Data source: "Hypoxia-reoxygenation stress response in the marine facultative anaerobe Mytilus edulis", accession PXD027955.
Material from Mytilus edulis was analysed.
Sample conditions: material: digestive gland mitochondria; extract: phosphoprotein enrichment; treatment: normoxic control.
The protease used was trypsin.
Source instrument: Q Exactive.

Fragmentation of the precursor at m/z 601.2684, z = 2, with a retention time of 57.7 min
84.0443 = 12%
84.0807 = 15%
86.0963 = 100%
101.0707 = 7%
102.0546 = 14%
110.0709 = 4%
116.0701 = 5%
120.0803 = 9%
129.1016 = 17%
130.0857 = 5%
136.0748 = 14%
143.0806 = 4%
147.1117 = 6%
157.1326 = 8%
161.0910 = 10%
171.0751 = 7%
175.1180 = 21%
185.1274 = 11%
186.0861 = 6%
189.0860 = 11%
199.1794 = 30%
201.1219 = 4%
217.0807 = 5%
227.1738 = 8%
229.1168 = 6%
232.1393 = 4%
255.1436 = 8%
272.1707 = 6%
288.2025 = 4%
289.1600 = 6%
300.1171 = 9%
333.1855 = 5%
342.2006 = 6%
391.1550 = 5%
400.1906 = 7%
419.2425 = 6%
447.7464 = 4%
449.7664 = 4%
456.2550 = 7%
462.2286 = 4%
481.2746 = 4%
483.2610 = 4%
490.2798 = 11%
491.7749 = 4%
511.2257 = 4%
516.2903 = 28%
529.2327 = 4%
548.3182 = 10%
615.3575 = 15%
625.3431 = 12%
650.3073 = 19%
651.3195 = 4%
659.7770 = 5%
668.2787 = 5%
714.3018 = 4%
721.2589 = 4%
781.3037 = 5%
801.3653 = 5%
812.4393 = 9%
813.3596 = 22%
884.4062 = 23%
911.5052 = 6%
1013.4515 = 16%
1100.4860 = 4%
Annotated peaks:
immonium E-H2O 84.0443
immonium L/I 86.0963
immonium E 102.0546
immonium Y 136.0748
a2 161.0910
b2-H2O 171.0751
y1 175.1180
b2 189.0860
internal SE 217.0807
y2 288.2025
b3-H2O 300.1171
y3 419.2425
y4 490.2798
y5 650.3073
y6 813.3596
y7 884.4062
y8 1013.4515
y9 1100.4860
Peptide candidates:
* TSEAYC(+57.02)AMIR (confident)
Monoisotopic mass: 1200.5267 Da; Mass error: -3.7 ppm; Bonds covered: 9 of 9